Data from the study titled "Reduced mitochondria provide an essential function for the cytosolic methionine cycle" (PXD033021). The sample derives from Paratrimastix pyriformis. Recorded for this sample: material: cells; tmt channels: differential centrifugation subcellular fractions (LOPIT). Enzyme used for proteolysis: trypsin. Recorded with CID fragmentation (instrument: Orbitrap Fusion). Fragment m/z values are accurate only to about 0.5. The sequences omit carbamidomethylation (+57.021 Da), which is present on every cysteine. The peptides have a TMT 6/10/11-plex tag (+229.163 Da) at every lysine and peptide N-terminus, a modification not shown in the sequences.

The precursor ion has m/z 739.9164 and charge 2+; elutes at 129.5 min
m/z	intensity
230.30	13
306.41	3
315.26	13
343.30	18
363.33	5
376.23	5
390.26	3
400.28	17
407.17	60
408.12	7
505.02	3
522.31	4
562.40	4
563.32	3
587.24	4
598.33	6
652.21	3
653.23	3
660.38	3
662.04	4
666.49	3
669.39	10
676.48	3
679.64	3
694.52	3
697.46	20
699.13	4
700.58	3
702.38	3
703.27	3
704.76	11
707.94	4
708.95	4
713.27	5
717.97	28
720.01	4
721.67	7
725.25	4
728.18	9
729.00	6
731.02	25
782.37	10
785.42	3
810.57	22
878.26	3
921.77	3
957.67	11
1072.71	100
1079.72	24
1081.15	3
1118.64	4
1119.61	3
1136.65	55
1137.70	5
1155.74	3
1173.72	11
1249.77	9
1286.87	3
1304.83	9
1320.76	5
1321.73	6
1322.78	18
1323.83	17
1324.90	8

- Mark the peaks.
  407.17 -> y3 +TMR; 522.31 -> y4 +D; 669.39 -> y5 +F; 782.37 -> y6 +L; 1079.72 -> y9 +PTV; 1136.65 -> y10 +G; 343.30 -> b1 +L; 400.28 -> b2 +G; 598.33 -> b4 +PT; 697.46 -> b5 +V; 810.57 -> b6 +L; 957.67 -> b7 +F; 1072.71 -> b8 +D; 1173.72 -> b9 +T; 1304.83 -> b10 +M; 390.26 -> y3-NH3; 1118.64 -> y10-H2O; 1155.74 -> b9-H2O; 1286.87 -> b10-H2O; 315.26 -> a1; 731.02 -> precursor-H2O 2+; 408.12 -> y3 13C; 1137.70 -> y10 13C

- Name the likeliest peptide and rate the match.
  LGPTVLFDTMR 0.99

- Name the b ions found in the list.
  b1, b2, b4, b5, b6, b7, b8, b9 and b10.

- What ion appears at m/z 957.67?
  The ion at m/z 957.67 is b7, corresponding to the first 7 residues (LGPTVLF), charge 1+.

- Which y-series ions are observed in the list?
  y3, y4, y5, y6, y9 and y10.

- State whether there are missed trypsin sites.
  None present.